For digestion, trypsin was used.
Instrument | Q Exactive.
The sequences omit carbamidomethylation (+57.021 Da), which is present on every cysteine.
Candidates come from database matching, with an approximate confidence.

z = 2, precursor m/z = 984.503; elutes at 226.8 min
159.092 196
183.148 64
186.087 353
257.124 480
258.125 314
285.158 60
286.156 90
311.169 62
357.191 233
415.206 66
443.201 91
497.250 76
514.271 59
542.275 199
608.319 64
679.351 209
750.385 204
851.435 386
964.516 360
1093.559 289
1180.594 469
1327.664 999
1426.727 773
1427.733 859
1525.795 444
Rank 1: GQAWVVFSEITAATNAFR
Certainty: almost certain, 99%
Calculated mass: 1966.9901 Da
Matched intensity: 96%
Bonds covered: 12 of 17
Peaks accounted for:
m/z 159.092: Imm-W
m/z 186.087: b2
m/z 257.124: b3
m/z 258.125: int(AW)
m/z 286.156: int(WV)
m/z 357.191: int(AWV)
m/z 415.206: a4
m/z 443.201: b4
m/z 542.275: b5
m/z 608.319: y5
m/z 679.351: y6
m/z 750.385: y7
m/z 851.435: y8
m/z 964.516: y9
m/z 1093.559: y10
m/z 1180.594: y11
m/z 1327.664: y12
m/z 1426.727: y13
m/z 1427.733: y13 iso1
m/z 1525.795: y14